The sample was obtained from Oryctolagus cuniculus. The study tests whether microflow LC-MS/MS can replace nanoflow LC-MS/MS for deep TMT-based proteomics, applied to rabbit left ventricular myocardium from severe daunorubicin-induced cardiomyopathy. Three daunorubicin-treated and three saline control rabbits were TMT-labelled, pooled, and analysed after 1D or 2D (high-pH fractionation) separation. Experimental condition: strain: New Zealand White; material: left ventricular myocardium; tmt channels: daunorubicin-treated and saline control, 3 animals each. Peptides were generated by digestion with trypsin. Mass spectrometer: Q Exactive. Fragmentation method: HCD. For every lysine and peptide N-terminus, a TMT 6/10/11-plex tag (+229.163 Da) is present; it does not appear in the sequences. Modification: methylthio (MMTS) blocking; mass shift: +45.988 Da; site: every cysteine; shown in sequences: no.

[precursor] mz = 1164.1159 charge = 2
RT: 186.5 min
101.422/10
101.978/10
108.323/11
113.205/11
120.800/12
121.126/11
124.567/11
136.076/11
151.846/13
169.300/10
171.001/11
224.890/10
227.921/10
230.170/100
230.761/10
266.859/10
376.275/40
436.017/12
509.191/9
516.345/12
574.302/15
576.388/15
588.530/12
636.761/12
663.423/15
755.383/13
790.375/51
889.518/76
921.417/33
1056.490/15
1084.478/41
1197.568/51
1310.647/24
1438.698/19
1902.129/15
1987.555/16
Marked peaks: 376.275 is y1 | 576.388 is y3 | 663.423 is y4 | 889.518 is y6 | 574.302 is b4 | 790.375 is b6 | 921.417 is b7 | 1084.478 is b8 | 1197.568 is b9 | 1310.647 is b10 | 1438.698 is b11 | 1056.490 is a8 | 136.076 is Y immonium | 230.170 is intact tag
Hits:
#1 GGETSEMYLIQPESSIK: near certain
Mods: only the fixed ones
Elemental formula: C96[13C]8H169N21[15N]2O34S
Monoisotopic mass: 2326.2132 Da
Matched intensity: 67%
Cleavages seen: 10 of 16
Protein: Fibrinogen beta chain (FGB, G1T0W8)
Species: Oryctolagus cuniculus
Neutral mass: 2326.217 Da
Residues the ladder does not order: G1-T4, S5-E6, P12-E13, S15-I16